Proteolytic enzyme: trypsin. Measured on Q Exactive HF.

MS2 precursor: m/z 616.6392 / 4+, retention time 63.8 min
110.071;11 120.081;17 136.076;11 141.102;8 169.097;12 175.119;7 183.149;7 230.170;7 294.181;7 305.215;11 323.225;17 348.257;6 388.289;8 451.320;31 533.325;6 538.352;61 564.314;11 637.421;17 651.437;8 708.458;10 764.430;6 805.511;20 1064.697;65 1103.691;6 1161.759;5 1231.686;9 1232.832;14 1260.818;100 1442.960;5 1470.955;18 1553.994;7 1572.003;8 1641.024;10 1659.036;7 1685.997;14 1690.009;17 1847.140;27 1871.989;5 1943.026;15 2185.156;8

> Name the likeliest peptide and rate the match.
1. (+304.21)-EVVK(+304.21)PVPITSPAVSK(+304.21) (confidence 99%)

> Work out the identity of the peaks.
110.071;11[unassigned] 120.081;17[unassigned] 136.076;11[unassigned] 141.102;8[int(PA-CO)] 169.097;12[int(PA)] 175.119;7[unassigned] 183.149;7[unassigned] 230.170;7[unassigned] 294.181;7[int(PVP)] 305.215;11[cleaved tag] 323.225;17[unassigned] 348.257;6[unassigned] 388.289;8[unassigned] 451.320;31[y1+] 533.325;6[b2+] 538.352;61[y2+] 564.314;11[unassigned] 637.421;17[y3+] 651.437;8[unassigned] 708.458;10[y4+] 764.430;6[unassigned] 805.511;20[y5+] 1064.697;65[b4+] 1103.691;6[unassigned] 1161.759;5[b5+] 1231.686;9[unassigned] 1232.832;14[unassigned] 1260.818;100[b6+] 1442.960;5[a8+] 1470.955;18[b8+] 1553.994;7[b9-H2O+] 1572.003;8[b9+] 1641.024;10[b10-H2O+] 1659.036;7[b10+] 1685.997;14[unassigned] 1690.009;17[unassigned] 1847.140;27[unassigned] 1871.989;5[unassigned] 1943.026;15[unassigned] 2185.156;8[unassigned]

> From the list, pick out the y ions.
y1, y2, y3, y4 and y5.

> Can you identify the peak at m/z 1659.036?
The ion b10+ gives the peak at m/z 1659.036; it corresponds to the first 10 residues (EVVKPVPITS), charge 1+.